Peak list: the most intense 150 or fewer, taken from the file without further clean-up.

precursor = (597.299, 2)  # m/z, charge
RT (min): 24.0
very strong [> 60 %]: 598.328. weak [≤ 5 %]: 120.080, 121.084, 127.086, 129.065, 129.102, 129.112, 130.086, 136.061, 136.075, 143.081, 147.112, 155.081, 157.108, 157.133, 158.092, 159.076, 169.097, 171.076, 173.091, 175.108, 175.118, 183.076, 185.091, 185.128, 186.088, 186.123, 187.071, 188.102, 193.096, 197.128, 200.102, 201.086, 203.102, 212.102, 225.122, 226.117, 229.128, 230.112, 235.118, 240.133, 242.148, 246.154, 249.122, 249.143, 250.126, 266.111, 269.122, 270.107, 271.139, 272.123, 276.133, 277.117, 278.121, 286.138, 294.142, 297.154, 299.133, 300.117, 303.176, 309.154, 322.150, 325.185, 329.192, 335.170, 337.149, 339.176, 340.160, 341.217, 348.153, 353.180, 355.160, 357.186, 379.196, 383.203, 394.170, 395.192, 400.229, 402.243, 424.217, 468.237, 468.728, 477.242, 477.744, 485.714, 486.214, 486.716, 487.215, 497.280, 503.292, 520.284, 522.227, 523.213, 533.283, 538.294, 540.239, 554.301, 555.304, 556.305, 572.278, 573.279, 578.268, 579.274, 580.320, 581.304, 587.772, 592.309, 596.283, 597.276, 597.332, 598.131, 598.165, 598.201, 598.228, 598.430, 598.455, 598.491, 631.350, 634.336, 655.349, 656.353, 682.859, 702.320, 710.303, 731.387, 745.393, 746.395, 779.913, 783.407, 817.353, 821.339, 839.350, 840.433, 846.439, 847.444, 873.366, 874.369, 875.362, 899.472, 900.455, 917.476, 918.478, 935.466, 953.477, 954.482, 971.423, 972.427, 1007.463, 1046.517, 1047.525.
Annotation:
immonium F	120.080
immonium F isotope	121.084
immonium R	129.112
y1-H2O	157.108
y1-NH3	158.092
y1	175.118
a2	249.122
a2 isotope	250.126
b2	277.117
b2 isotope	278.121
y2	303.176
b3	348.153
y3	402.243
y4	503.292
y5	631.350
y6	745.393
y6 isotope	746.395
y7	846.439
y7 isotope	847.444
y8-H2O	899.472
y8-NH3	900.455
y8	917.476
y8 isotope	918.478
y9	1046.517
y9 isotope	1047.525
Likeliest peptide: FEATNQTVQR (high)
Theoretical neutral mass: 1192.5836 Da
Backbone bonds with an ion: 9 of 9
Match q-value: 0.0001
Measured neutral mass: 1192.583 Da
Order not shown by the fragments: none

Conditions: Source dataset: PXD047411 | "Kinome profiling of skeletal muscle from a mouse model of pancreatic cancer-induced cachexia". Sample from Mus musculus. Conditions of this sample: strain: C57BL/6J; material: quadriceps muscle; extract: multiplexed kinase inhibitor bead enrichment. Peptides were generated by digestion with trypsin. The measurements used Q Exactive HF as the mass spectrometer and HCD for fragmentation.